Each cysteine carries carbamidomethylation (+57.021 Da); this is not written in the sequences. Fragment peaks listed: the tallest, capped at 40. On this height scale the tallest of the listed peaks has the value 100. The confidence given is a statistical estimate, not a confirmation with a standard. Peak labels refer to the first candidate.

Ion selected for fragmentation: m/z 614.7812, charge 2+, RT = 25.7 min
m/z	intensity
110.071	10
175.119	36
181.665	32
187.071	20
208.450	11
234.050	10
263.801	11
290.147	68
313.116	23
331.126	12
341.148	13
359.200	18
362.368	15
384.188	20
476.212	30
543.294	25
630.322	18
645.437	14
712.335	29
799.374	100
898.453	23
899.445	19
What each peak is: 110.07 imm. H; 175.12 y1; 187.07 b2; 290.15 y2; 313.12 b4-H2O; 331.13 b4; 476.21 y4; 712.34 y6; 799.37 y7; 898.45 y8
Matches: {"ADGSVSVHADDR": "99%"}
Formula: C48H77N17O21 | Calculated monoisotopic mass: 1227.5480 Da | Mass error: -0.1 ppm | Share of listed intensity explained: 63% | Bond coverage: 7 of 11 | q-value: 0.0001 | Source protein: Endonuclease NucS (nucS, P9WIY5) | Residues: 34-45 | Species: Mycobacterium tuberculosis | Precursor neutral mass: 1227.548 Da

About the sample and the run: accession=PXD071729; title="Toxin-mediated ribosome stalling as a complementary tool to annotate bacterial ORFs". The sample under study is from Mycobacterium tuberculosis H37Rv. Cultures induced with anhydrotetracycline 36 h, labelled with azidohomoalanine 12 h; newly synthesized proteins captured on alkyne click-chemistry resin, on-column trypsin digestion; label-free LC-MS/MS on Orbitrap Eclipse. The protease here was trypsin. Instrument | Orbitrap Eclipse.